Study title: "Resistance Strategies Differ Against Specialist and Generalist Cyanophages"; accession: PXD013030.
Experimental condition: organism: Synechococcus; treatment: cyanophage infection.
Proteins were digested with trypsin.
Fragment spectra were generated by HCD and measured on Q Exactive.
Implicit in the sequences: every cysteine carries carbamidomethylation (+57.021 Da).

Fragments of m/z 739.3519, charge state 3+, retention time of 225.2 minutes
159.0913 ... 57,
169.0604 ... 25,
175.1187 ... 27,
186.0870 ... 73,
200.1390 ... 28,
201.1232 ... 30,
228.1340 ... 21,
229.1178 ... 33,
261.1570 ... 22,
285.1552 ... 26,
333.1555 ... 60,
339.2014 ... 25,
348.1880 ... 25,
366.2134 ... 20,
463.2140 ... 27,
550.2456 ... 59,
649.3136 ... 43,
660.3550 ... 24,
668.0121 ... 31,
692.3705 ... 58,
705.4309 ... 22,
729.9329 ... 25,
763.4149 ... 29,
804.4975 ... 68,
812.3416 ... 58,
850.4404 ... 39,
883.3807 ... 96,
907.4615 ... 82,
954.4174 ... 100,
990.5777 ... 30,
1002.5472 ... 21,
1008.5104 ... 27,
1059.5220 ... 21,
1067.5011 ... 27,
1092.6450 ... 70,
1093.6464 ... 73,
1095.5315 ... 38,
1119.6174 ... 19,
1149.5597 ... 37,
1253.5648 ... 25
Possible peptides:
#1 GQFISTSEIDALAAM[+31.9898]VSDSNK (prob. 0.90)
Calculated mass: 2215.0314 Da | Share of listed intensity explained: 43% | Observed mass: 2215.034 Da | Order not shown by the fragments: G1-Q2, I4-I9, D10-A11, N20-K21
Peak identities: b2-NH3 169.0604 | b2 186.0870 | internal IS 201.1232 | internal ID 229.1178 | y2 261.1570 | b3 333.1555 | y3 348.1880 | y4 463.2140 | y5 550.2456 | y6 649.3136 | y7 812.3416 | y8 883.3807 | y9 954.4174 | y10 1067.5011 | y12 1253.5648